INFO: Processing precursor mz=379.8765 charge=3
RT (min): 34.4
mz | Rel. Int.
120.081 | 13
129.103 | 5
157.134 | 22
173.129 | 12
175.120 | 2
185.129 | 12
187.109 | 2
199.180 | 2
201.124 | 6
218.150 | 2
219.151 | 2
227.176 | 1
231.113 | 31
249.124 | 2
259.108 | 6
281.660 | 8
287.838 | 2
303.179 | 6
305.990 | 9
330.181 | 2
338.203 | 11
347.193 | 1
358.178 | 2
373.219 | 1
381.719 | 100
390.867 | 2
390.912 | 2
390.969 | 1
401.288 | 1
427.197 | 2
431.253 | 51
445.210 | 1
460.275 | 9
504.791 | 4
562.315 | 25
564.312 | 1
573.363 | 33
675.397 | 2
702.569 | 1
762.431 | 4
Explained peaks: 381.719 (y6++), 431.253 (y7++), 562.315 (y4), 120.081 (F immonium), 173.129 (int. SI-CO), 338.203 (y5++), 281.660 (y4++), 303.179 (y2), 201.124 (int. SI), 259.108 (b2-H2O), 504.791 (y8++), 762.431 (y6), 675.397 (y5), 358.178 (b3-H2O), 187.109 (int. VS), 249.124 (a2), 175.120 (y1), 287.838 (y7+++), 445.210 (b4-H2O)
Peptide: EFVSIMKQR (confident, 99%)
Mods: none
Chemical formula: C50H84N14O14S
Mass error: +5.7 ppm
Intensity explained: 64%
Bond coverage: 7 of 8
Protein: Calcium uptake protein 1, mitochondrial (MICU1, Q9BPX6)

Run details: The sample was obtained from Homo sapiens. Protein digestion was performed with trypsin. Which fragmentation method? HCD.